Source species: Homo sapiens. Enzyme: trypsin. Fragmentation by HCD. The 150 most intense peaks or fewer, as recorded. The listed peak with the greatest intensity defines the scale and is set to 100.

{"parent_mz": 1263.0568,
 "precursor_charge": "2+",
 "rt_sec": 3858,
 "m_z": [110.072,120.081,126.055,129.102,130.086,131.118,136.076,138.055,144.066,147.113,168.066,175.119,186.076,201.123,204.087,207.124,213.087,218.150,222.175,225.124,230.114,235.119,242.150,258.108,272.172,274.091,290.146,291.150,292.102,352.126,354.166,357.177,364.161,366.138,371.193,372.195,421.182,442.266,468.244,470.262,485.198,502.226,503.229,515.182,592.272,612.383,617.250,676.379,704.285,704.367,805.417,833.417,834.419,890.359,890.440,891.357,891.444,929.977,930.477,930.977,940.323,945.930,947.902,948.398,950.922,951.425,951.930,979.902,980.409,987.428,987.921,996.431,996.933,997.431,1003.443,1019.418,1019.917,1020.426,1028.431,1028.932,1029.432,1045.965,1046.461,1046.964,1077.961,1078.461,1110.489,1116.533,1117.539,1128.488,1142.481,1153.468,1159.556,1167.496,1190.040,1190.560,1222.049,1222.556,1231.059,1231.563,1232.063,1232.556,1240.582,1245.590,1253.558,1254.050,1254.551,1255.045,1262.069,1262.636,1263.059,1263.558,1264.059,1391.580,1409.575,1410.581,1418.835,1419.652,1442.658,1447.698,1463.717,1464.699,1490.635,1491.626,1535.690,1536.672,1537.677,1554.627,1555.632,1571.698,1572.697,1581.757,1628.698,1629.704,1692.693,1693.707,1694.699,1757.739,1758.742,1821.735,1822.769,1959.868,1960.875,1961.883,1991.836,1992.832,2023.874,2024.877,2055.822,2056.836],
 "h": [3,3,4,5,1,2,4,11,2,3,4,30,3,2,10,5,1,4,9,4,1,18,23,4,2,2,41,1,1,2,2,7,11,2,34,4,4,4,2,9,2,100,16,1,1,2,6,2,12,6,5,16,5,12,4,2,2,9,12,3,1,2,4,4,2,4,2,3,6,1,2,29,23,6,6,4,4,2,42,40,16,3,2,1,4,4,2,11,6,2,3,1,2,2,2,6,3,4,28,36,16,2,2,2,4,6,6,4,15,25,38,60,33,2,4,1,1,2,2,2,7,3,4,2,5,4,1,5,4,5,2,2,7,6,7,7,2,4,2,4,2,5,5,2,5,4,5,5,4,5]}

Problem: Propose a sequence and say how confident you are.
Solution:
1) LQEVPHEGPM(ox)C(cam)DLLWSDPDDR | high

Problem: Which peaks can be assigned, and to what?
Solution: immonium H at 110.072 | y1 at 175.119 | internal PH-28 at 207.124 | internal DP at 213.087 | b2-17 at 225.124 | internal QE-28 at 230.114 | internal PH at 235.119 | b2 at 242.150 | internal QE at 258.108 | y2 at 290.146 | y2 iso1 at 291.150 | b3-17 at 354.166 | internal QEV at 357.177 | internal PHE at 364.161 | b3 at 371.193 | b3 iso1 at 372.195 | internal PHEG at 421.182 | a4 at 442.266 | b4 at 470.262 | y4-17 at 485.198 | y4 at 502.226 | y4 iso1 at 503.229 | y5 at 617.250 | a6 at 676.379 | y6 at 704.285 | b6 at 704.367 | a7 at 805.417 | b7 at 833.417 | b7 iso1 at 834.419 | y7 at 890.359 | b8 at 890.440 | y7 iso1 at 891.357 | b8 iso1 at 891.444 | b16-18^2 at 945.930 | y16-64^2 at 947.902 | y16-64^2 iso1 at 948.398 | y16^2 at 979.902 | y16^2 iso1 at 980.409 | y17-64^2 at 996.431 | y17-64^2 iso1 at 996.933 | y17-64^2 iso2 at 997.431 | y8 at 1003.443 | y17-18^2 at 1019.418 | y17-18^2 iso1 at 1019.917 | y17-18^2 iso2 at 1020.426 | y17^2 at 1028.431 | y17^2 iso1 at 1028.932 | y17^2 iso2 at 1029.432 | y18-64^2 at 1045.965 | y18-64^2 iso1 at 1046.461 | y18-64^2 iso2 at 1046.964 | y18^2 at 1077.961 | y18^2 iso1 at 1078.461 | y19-64^2 at 1110.489 | y9 at 1116.533 | y9 iso1 at 1117.539 | y19^2 at 1142.481 | b20-17^2 at 1167.496 | precursor-64^2 at 1231.059 | precursor-64^2 iso1 at 1231.563 | precursor-64^2 iso2 at 1232.063 | precursor-64^2 iso3 at 1232.556 | precursor^2 at 1263.059 | precursor^2 iso1 at 1263.558 | precursor^2 iso2 at 1264.059 | y11 at 1391.580 | b12 at 1409.575 | b12 iso1 at 1410.581 | y14-64 at 1628.698 | y14-64 iso1 at 1629.704 | y14 at 1692.693 | y14 iso1 at 1693.707 | y14 iso2 at 1694.699 | y15-64 at 1757.739 | y15-64 iso1 at 1758.742 | y15 at 1821.735 | b17 at 2023.874 | b17 iso1 at 2024.877 | y17 at 2055.822 | y17 iso1 at 2056.836

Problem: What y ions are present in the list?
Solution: y1, y2, y4, y5, y6, y7, y8, y9, y11, y14, y15, y16, y17, y18 and y19.